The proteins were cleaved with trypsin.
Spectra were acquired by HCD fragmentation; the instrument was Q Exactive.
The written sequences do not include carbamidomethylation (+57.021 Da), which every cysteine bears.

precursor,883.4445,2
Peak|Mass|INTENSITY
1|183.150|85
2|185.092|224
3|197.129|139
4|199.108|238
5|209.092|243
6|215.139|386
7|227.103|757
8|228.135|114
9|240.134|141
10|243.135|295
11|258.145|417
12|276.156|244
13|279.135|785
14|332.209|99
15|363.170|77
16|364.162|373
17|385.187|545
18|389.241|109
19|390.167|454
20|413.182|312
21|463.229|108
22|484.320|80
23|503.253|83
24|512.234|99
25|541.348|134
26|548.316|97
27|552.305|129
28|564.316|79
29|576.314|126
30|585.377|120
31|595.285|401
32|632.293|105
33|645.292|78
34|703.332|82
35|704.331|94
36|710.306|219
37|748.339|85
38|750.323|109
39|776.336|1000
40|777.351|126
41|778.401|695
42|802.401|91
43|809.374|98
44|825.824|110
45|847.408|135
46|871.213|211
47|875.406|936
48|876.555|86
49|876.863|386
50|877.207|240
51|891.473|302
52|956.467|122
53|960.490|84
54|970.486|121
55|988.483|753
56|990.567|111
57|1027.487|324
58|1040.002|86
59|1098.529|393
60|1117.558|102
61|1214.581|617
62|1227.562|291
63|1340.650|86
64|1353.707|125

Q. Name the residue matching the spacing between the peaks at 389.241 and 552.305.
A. Gap 163.064: tyrosine (Y), residue mass 163.063.

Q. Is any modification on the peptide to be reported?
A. Yes, the peptide bears cyclisation to pyroglutamate on the N-terminus.

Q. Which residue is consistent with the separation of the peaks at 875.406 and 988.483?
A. The separation is 113.077, consistent with leucine or isoleucine (L/I) at residue mass 113.084.

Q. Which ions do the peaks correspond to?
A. 276.156 is y2 | 389.241 is y3 | 552.305 is y4 | 778.401 is y6 | 891.473 is y7 | 990.567 is y8 | 564.316 is y9++ | 1353.707 is y11 | 209.092 is b2 | 413.182 is b4 | 776.336 is b7 | 875.406 is b8 | 988.483 is b9 | 1214.581 is b11 | 258.145 is y2-H2O | 970.486 is b9-H2O | 385.187 is a4 | 748.339 is a7 | 847.408 is a8 | 960.490 is a9 | 364.162 is internal-PEH | 390.167 is internal-PEY | 463.229 is internal-PEHV | 503.253 is internal-LPEY | 576.314 is internal-PEHVL | 632.293 is internal-PEYLE

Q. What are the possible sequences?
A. (-17.03)-QPGFPEHVLPEYLEK
Certainty: 0.99
Alternative assignments: none found
Another precursor seems to contribute: IEPSLEAAFVDYGAER (2+), giving 243.135 is b2 | 595.285 is y5 | 1027.487 is y9 | 1098.529 is y10 | 1227.562 is y11 | 1340.650 is y12